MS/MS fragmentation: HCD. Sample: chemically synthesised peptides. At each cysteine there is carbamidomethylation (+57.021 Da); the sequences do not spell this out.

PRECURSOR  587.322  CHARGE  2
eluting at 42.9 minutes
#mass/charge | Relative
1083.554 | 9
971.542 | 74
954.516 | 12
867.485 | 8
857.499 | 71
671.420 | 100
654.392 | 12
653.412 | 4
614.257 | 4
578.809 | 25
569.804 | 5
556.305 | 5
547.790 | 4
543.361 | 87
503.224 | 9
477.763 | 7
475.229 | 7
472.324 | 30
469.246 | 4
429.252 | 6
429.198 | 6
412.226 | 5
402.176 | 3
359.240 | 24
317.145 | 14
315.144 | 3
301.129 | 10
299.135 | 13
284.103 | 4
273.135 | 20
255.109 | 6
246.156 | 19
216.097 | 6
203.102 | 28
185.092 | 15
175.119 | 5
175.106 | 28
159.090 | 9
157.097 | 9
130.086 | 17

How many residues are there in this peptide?
10 residues.

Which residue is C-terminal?
R (arginine).

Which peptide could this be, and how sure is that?
TTNWQALLAR - 99%

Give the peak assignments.
159.090 → imm W
175.106 → a2
175.119 → y1
185.092 → b2-H2O
203.102 → b2
216.097 → internal-TN
246.156 → y2
273.135 → internal-NW-CO
299.135 → b3-H2O
301.129 → internal-NW
315.144 → internal-WQ
317.145 → b3
359.240 → y3
402.176 → internal-TNW
429.252 → y7^2
472.324 → y4
475.229 → a4
477.763 → y8-NH3^2
503.224 → b4
543.361 → y5
578.809 → p-NH3^2
614.257 → b5-NH3
654.392 → y6-NH3
671.420 → y6
857.499 → y7
954.516 → y8-NH3
971.542 → y8

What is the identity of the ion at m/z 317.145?
That peak, m/z 317.145, is b3: the first 3 residues (TTN), charge 1+.

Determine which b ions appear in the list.
b2, b3 and b4.

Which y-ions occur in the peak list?
y1, y2, y3, y4, y5, y6, y7 and y8.